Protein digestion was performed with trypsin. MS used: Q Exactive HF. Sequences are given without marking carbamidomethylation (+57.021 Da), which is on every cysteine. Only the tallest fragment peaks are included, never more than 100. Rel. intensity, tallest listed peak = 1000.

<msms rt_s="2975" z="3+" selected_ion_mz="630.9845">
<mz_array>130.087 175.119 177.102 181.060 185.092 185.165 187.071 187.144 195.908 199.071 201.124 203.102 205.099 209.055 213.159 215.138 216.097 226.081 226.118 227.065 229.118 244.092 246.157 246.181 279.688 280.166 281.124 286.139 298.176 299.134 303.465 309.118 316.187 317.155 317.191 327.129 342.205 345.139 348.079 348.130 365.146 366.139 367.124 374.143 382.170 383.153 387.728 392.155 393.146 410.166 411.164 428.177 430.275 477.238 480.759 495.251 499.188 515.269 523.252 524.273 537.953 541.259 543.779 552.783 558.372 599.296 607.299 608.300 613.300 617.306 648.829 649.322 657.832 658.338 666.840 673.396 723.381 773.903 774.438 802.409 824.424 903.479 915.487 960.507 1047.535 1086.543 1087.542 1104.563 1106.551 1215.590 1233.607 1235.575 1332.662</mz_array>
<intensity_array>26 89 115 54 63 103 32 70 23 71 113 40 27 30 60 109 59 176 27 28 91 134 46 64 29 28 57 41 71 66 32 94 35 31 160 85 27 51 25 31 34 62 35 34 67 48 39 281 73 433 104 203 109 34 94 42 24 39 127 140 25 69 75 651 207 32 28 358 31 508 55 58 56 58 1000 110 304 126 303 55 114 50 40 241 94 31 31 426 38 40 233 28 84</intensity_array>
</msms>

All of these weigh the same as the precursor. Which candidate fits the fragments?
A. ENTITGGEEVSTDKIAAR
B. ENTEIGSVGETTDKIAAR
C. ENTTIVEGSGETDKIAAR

Choose C, ENTTIVEGSGETDKIAAR.

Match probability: 99%
Marked peaks: y1 175.119, internal-TT-H2O 185.092, internal-IV-CO 185.165, internal-EG 187.071, internal-TI-CO 187.144, internal-VE-CO 201.124, internal-TT 203.102, internal-IV 213.159, internal-TI 215.138, a2 216.097, b2-H2O 226.081, b2-NH3 227.065, internal-VE 229.118, b2 244.092, y2 246.157, y5++ 279.688, internal-VEG 286.139, internal-TTI-H2O 298.176, internal-TTI 316.187, y3 317.191, b3-H2O 327.129, b3 345.139, y7++ 387.728, b4-H2O 428.177, y4 430.275, y9++ 480.759, y10-H2O++ 515.269, y10++ 524.273, b5-H2O 541.259, y11-H2O++ 543.779, y11++ 552.783, y5 558.372, y12-H2O++ 608.300, y12++ 617.306, y13-H2O++ 657.832, b6 658.338, y13++ 666.840, y6 673.396, y14++ 723.381, y15++ 773.903, y7 774.438, y16++ 824.424, y8 903.479, y9 960.507, y10 1047.535, y11-H2O 1086.543, y11-NH3 1087.542, y11 1104.563, y12-H2O 1215.590, y12 1233.607, y13 1332.662